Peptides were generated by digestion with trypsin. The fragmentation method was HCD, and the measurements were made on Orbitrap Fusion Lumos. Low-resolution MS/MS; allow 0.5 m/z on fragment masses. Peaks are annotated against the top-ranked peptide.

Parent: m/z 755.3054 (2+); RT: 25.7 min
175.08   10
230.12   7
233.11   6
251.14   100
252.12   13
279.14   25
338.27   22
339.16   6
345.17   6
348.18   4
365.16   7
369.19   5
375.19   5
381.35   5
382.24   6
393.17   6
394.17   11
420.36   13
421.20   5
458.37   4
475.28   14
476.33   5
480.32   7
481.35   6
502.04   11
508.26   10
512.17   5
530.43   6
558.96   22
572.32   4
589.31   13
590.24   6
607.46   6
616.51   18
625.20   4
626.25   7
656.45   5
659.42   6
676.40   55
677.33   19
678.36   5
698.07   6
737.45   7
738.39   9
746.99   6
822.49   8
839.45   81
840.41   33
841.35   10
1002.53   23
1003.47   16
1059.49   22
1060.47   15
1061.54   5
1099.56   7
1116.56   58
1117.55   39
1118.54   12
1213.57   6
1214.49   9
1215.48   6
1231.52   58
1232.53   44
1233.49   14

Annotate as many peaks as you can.
y1: 175.08
y2: 338.27
y3: 475.28
y4: 589.31
y5: 676.40
y6: 839.45
y6^2+: 420.36
y7: 1002.53
y7^2+: 502.04
y8: 1059.49
y8^2+: 530.43
y9: 1116.56
y9^2+: 558.96
y10: 1231.52
y10^2+: 616.51
y11^2+: 698.07
b2: 279.14
b3: 394.17
b5: 508.26
y4-17: 572.32
y6-17: 822.49
y9-17: 1099.56
y10-18: 1213.57
y10-17: 1214.49
a2: 251.14
a5: 480.32
y3 isotope: 476.33
y4 isotope: 590.24
y5 isotope: 677.33
y6 isotope: 840.41
y7 isotope: 1003.47
y8 isotope: 1060.47
y9 isotope: 1117.55
y10-17 isotope: 1215.48
y10 isotope: 1232.53

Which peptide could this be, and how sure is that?
DYDGGYYSNHYR
Estimated probability: 99%